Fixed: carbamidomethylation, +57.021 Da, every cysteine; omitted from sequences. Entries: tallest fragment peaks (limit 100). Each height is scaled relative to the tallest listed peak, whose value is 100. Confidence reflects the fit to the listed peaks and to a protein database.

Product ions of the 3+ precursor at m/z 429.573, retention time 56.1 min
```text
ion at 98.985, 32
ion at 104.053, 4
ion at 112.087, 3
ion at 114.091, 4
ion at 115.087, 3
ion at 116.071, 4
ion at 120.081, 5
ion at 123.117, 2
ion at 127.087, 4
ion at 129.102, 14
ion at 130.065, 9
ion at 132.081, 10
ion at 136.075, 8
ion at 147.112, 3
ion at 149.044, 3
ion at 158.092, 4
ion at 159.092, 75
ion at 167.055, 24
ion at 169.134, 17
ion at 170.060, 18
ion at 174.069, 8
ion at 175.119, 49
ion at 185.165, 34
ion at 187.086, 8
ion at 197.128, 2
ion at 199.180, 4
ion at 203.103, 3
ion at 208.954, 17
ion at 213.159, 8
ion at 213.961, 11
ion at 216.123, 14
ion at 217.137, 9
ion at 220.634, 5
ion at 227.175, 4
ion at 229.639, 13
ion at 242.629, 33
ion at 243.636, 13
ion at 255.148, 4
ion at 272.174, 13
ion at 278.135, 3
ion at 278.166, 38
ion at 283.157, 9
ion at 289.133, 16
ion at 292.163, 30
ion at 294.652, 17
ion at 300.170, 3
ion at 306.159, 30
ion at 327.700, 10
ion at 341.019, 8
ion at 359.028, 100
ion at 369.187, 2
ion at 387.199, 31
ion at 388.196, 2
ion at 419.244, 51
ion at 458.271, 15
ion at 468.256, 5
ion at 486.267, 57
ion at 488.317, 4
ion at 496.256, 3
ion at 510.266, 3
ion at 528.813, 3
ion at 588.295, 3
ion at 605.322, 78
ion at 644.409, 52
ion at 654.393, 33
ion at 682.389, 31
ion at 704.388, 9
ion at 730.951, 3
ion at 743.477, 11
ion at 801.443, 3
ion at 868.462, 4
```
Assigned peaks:
175.119 y1
306.159 y2
419.244 y3
605.322 y4
704.388 y5
801.443 y6
528.813 y8^2
387.199 b3
486.267 b4
243.636 b4^2
292.163 b5^2
682.389 b6
868.462 b7
158.092 y1-17
289.133 y2-17
588.295 y4-17
294.652 y4-17^2
369.187 b3-18
468.256 b4-18
283.157 b5-18^2
203.103 a2
458.271 a4
654.393 a6
169.134 VP-28 internal
197.128 VP internal
272.174 WL-28 internal
300.170 WL internal
104.053 imm(M)
112.087 imm(R-17)
159.092 imm(W)
Hits:
* TERVPVWLMR, 99%
Modifications: none
Theoretical neutral mass: 1285.6965 Da
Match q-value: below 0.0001
Order not shown by the fragments: T1-E2

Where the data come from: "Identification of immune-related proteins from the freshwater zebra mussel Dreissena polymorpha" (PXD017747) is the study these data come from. The analysed material came from Dreissena polymorpha. Proteins were subjected to digestion with trypsin. Instrument: Q Exactive HF.